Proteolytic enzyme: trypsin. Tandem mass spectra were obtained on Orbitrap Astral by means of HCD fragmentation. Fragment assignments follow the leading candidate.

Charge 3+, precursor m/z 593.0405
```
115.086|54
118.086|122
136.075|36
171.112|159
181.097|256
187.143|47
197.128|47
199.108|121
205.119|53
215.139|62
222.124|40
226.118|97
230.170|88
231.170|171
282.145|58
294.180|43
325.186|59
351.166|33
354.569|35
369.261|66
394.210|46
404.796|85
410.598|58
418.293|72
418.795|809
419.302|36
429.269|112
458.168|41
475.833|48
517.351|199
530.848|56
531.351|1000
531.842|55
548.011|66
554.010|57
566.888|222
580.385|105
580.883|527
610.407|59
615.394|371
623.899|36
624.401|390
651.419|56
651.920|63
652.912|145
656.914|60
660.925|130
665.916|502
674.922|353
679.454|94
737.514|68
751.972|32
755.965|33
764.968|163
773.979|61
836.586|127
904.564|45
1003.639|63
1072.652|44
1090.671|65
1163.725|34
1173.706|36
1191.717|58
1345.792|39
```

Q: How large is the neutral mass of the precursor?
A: In daltons, 1776.100, from (m/z − 1.00728) × 3.

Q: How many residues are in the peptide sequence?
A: Residues: 11.

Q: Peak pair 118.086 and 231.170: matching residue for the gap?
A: The two peaks differ by 113.084; this matches leucine or isoleucine (L/I), residue mass 113.084.

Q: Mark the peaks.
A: 118.086 y1 | 231.170 y2 | 429.269 y4 | 737.514 b1 | 369.261 b1 2+ | 836.586 b2 | 418.795 b2 2+ | 531.351 b4 2+ | 580.883 b5 2+ | 624.401 b6 2+ | 674.922 b7 2+ | 773.979 b9 2+ | 615.394 b6-H2O 2+ | 665.916 b7-H2O 2+ | 764.968 b9-H2O 2+ | 171.112 int TP-CO | 181.097 int TP-H2O | 187.143 int TL-CO | 197.128 int VP | 199.108 int TP | 215.139 int TL | 226.118 int PQ | 325.186 int VPQ

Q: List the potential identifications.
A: [+304.2071]-K[+304.2071]VPQVSTPTLV
Confidence: 99%

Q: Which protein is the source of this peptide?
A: Albumin (ALB, P02768), residues 438 to 448 (other genes whose proteins hold it: 1).

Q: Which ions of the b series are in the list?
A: b1, b2, b4, b5, b6, b7 and b9.

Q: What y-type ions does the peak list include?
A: y1, y2 and y4.